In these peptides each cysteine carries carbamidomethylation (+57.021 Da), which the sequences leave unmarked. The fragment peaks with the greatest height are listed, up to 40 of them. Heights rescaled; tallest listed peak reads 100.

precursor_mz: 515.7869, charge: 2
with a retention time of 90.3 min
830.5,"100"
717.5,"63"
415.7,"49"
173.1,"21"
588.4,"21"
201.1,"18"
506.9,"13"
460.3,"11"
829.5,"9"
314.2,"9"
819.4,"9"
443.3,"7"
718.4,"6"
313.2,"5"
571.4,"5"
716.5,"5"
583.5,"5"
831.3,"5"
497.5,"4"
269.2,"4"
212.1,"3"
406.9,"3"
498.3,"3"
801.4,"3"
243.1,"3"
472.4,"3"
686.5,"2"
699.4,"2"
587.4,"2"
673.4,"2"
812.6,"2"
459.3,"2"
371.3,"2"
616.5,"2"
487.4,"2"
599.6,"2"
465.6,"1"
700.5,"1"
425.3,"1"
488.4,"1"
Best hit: SLIEQFTGK[Label:13C(6)15N(2)] (confidence 99%)
Modifications: a heavy SILAC label on K9
Chemical formula: C40[13C]6H75N9[15N]2O15
Monoisotopic mass: 1029.5586 Da
Bonds covered: 7 of 8
From protein: Phenol-soluble modulin alpha 1 peptide (psmA1, P0C7Y5)
Position in protein: 13-21
Species: Staphylococcus aureus
Observed mass: 1029.559 Da
Residues whose order the peaks leave open: G8-K9
Identified fragments: 830.5 y7, 717.5 y6, 415.7 y7^2, 173.1 a2, 588.4 y5, 201.1 b2, 506.9 p-18^2, 460.3 y4, 314.2 b3, 819.4 b7, 718.4 b6, 313.2 y3, 212.1 y2, 801.4 b7-18, 472.4 y8^2, 699.4 y6-18, 425.3 b4-18

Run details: Taxon: Staphylococcus aureus subsp. aureus str. Newman. The digest was prepared with trypsin. Fragmentation technique: CID. Fragments were measured at unit resolution, so match them within 0.5 m/z.